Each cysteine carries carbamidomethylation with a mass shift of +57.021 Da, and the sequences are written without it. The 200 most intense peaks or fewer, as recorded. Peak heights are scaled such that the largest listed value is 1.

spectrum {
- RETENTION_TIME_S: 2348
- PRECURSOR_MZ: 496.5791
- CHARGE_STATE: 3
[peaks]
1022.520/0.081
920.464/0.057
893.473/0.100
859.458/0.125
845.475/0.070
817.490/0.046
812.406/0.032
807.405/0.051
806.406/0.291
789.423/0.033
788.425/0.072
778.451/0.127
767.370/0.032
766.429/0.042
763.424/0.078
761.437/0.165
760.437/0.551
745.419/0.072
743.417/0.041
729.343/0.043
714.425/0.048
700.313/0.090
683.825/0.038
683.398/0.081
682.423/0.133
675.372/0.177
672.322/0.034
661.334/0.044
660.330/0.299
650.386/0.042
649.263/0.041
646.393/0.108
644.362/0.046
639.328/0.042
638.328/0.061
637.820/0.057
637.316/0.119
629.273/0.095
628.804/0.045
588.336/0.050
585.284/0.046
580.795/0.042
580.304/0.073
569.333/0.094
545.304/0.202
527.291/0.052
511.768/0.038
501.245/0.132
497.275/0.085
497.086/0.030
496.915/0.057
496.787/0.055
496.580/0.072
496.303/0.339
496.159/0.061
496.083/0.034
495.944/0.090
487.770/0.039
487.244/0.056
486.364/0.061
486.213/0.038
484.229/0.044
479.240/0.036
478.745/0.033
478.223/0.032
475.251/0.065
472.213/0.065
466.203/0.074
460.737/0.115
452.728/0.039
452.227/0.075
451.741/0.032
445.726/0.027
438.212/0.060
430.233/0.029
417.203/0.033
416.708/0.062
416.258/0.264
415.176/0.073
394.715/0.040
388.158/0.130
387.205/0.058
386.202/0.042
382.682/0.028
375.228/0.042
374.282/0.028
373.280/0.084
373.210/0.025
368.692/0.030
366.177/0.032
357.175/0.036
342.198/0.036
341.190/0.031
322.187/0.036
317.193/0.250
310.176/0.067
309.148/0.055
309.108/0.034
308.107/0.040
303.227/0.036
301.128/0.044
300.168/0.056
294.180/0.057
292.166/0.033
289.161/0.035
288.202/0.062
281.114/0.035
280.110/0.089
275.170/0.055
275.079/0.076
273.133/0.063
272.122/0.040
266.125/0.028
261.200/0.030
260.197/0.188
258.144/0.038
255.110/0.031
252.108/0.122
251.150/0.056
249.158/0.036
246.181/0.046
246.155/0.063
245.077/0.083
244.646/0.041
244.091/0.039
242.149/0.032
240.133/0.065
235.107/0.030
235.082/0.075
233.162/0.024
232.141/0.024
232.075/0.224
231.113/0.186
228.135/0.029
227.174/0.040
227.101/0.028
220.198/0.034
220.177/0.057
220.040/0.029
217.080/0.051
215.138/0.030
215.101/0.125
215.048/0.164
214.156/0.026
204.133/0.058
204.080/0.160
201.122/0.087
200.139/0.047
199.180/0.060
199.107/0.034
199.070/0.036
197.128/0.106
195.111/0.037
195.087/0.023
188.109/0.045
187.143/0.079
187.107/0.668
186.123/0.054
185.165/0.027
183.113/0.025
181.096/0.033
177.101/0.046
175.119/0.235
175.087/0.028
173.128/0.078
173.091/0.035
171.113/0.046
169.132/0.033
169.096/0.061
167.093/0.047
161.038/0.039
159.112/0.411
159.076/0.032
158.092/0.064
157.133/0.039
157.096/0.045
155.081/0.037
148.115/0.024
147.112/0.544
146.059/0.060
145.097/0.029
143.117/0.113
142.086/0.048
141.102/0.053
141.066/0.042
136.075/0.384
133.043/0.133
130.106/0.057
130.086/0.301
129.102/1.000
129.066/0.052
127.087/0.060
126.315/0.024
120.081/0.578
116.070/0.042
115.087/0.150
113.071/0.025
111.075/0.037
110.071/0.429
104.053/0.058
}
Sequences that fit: {"DVNHYAKDEVAAR": "very strong, 99%"}
Modified residues: none
Chemical formula: C63H98N20O22
Monoisotopic mass: 1486.7165 Da
Precursor mass error: -0.7 ppm
Share of listed intensity explained: 26%
Bonds covered: 11 of 12
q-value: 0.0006
From protein: Spectrin alpha chain, non-erythrocytic 1 (SPTAN1, Q13813)
Taxon: Homo sapiens
Precursor neutral mass: 1486.715 Da
Residues whose order the peaks leave open: D1-V2
Peak assignments: 110.071 [immonium H], 111.075 [immonium H iso1], 136.075 [immonium Y], 158.092 [y1-NH3], 175.119 [y1], 187.107 [a2], 188.109 [a2 iso1], 215.101 [b2], 242.149 [VAA internal], 246.155 [y2], 300.168 [y3-NH3], 317.193 [y3], 386.202 [y7-NH3 2+], 394.715 [y7 2+], 416.258 [y4], 430.233 [y8 2+], 438.212 [a4], 466.203 [b4], 472.213 [b8 2+], 496.580 [precursor 3+], 496.915 [precursor 3+ iso1], 511.768 [y9 2+], 527.291 [y5-H2O], 545.304 [y5], 580.304 [y10 2+], 628.804 [y11-NH3 2+], 629.273 [b5], 637.316 [y11 2+], 637.820 [y11 2+ iso1], 660.330 [y6], 661.334 [y6 iso1], 700.313 [b6], 788.425 [y7], 789.423 [y7 iso1], 859.458 [y8], 1022.520 [y9]

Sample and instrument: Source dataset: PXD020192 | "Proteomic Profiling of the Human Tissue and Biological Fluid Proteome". The material is from Homo sapiens. The sample: material: medulla oblongata; clinical group: normal. The protein sample was treated with trypsin for digestion. The peptide ions were fragmented by HCD; the mass spectrometer was Q Exactive HF.